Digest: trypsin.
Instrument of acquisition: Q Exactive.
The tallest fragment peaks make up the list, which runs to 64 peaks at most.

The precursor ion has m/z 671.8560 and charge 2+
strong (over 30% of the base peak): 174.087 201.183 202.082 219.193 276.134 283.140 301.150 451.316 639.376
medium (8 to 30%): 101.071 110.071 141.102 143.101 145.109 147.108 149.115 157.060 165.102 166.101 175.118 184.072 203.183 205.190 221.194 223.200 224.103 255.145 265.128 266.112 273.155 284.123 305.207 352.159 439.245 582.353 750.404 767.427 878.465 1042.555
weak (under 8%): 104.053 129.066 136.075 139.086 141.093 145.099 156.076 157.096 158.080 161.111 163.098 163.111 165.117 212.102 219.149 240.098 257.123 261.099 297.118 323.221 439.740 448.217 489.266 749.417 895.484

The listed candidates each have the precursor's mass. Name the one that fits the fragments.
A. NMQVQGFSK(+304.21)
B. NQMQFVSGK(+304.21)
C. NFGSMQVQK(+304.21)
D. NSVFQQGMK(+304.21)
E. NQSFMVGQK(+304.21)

Candidate D: NSVFQQGMK(+304.21).

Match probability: 99%
Interpreted peaks: y1 at 451.316 | y2 at 582.353 | y3 at 639.376 | y4 at 767.427 | y5 at 895.484 | y6 at 1042.555 | b2 at 202.082 | b3 at 301.150 | b4 at 448.217 | y4-NH3 at 750.404 | y5-NH3 at 878.465 | y5-NH3(2+) at 439.740 | b2-H2O at 184.072 | b3-H2O at 283.140 | b3-NH3 at 284.123 | a2 at 174.087 | a3 at 273.155 | int(QQ) at 257.123 | int(FQ) at 276.134 | imm(Q) at 101.071 | imm(M) at 104.053